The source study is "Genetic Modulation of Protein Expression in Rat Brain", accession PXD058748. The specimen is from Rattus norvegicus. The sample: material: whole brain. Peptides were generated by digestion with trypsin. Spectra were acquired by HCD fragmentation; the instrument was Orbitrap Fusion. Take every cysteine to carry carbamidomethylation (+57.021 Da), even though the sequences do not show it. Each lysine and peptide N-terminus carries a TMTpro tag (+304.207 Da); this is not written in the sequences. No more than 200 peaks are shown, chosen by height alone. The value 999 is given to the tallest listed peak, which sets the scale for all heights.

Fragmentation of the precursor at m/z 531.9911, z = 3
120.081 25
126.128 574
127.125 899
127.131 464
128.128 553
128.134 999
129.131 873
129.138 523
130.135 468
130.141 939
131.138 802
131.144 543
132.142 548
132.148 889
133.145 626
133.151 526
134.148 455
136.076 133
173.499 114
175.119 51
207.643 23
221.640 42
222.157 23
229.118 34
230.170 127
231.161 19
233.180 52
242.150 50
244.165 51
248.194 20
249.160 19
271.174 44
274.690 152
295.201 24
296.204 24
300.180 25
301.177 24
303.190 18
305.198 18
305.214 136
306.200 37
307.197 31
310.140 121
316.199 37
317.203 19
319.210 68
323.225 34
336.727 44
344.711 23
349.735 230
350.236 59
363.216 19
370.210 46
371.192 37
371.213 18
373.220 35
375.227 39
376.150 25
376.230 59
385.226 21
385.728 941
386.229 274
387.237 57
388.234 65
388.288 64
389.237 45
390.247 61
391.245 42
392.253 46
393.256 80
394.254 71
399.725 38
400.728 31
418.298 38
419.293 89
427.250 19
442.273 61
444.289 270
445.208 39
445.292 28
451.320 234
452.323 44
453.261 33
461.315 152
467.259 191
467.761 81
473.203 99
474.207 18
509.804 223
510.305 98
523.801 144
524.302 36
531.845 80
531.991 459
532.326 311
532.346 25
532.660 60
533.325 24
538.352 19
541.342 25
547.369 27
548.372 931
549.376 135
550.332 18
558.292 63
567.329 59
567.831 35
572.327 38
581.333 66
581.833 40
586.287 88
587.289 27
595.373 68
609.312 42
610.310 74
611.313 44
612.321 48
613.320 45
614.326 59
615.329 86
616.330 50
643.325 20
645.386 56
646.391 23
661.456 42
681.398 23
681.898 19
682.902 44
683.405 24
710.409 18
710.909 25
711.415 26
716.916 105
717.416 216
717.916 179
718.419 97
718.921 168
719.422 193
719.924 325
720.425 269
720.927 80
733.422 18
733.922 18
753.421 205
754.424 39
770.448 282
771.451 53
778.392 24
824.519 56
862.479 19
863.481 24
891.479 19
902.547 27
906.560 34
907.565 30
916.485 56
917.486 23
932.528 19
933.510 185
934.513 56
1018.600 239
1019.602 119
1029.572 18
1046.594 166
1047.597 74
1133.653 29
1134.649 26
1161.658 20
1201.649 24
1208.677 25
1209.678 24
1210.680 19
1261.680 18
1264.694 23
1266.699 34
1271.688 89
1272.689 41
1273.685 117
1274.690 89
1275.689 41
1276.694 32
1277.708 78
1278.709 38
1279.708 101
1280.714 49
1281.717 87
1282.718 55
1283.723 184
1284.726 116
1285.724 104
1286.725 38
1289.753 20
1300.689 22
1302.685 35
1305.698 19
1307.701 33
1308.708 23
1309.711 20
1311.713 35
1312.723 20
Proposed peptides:
1. RPPDYIPK [98%]
Mods: only the fixed ones | Elemental formula: C62[13C]14H122N14[15N]4O18 | Theoretical neutral mass: 1592.9536 Da | Error: -1.3 ppm | Explained intensity: 69% | Residues whose order the peaks leave open: P2-D4
Peak assignments: 451.320 = y1, 548.372 = y2, 274.690 = y2(2+), 661.456 = y3, 824.519 = y4, 1133.653 = y7, 567.329 = y7(2+), 461.315 = b1, 231.161 = b1(2+), 770.448 = b4, 385.728 = b4(2+), 933.510 = b5, 467.259 = b5(2+), 1046.594 = b6, 523.801 = b6(2+), 572.327 = b7(2+), 541.342 = b2-17, 271.174 = b2-17(2+), 319.210 = b3-18(2+), 753.421 = b4-17, 916.485 = b5-17, 1029.572 = b6-17, 1018.600 = a6, 531.991 = prec(3+), 310.140 = int PPD, 376.150 = int PDY, 473.203 = int PPDY, 586.287 = int PPDYI, 136.076 = Y immonium, 305.214 = tag ion, 126.128 = tag reporter, 127.125 = tag reporter, 127.131 = tag reporter, 128.128 = tag reporter, 128.134 = tag reporter, 129.131 = tag reporter, 129.138 = tag reporter, 130.135 = tag reporter, 130.141 = tag reporter, 131.138 = tag reporter, 131.144 = tag reporter, 132.142 = tag reporter, 132.148 = tag reporter, 133.145 = tag reporter, 133.151 = tag reporter, 134.148 = tag reporter, 386.229 = b4(2+) isotope, 452.323 = y1 isotope, 467.761 = b5(2+) isotope, 474.207 = int PPDY isotope, 524.302 = b6(2+) isotope, 532.326 = prec(3+) isotope, 532.660 = prec(3+) 2nd isotope, 549.376 = y2 isotope, 567.831 = y7(2+) isotope, 587.289 = int PPDYI isotope, 754.424 = b4-17 isotope, 771.451 = b4 isotope, 917.486 = b5-17 isotope, 934.513 = b5 isotope, 1019.602 = a6 isotope, 1047.597 = b6 isotope, 1134.649 = y7 isotope